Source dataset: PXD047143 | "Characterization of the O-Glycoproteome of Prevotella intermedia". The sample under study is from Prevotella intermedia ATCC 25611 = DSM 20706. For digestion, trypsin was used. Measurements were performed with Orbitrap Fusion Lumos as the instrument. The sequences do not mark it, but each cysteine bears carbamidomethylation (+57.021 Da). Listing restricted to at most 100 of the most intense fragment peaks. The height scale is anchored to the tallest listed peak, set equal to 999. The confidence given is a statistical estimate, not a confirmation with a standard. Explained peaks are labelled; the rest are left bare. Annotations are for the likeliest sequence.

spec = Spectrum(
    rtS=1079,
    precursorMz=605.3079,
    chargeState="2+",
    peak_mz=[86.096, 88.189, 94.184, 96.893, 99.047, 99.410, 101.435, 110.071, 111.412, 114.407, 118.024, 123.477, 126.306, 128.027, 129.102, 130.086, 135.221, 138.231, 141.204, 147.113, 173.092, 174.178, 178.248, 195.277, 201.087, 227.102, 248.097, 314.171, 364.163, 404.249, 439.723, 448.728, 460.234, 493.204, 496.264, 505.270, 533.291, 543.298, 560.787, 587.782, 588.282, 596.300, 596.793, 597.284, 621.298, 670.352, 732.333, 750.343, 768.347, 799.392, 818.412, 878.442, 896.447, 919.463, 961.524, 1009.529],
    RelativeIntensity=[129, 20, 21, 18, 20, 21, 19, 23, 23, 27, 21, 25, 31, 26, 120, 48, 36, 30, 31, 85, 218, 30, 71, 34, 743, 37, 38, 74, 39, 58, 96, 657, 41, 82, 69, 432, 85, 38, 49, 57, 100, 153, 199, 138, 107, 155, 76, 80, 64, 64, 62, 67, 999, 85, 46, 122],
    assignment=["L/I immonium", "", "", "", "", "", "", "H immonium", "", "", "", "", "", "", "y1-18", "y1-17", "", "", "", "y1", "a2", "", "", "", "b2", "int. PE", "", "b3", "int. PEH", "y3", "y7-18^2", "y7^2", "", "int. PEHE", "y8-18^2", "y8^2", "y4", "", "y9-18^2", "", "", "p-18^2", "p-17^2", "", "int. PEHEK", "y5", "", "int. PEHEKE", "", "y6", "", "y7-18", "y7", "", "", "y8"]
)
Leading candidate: AELPEHEKEK (0.99)
Chemical formula: C52H84N14O19; Calculated mass: 1208.6037 Da; Matched intensity: 80%; Bonds covered: 7 of 9; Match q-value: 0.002; Neutral mass: 1208.601 Da; Termini: one end was not made by the enzyme; Stretches of unproven order: A1-E2, K8-E9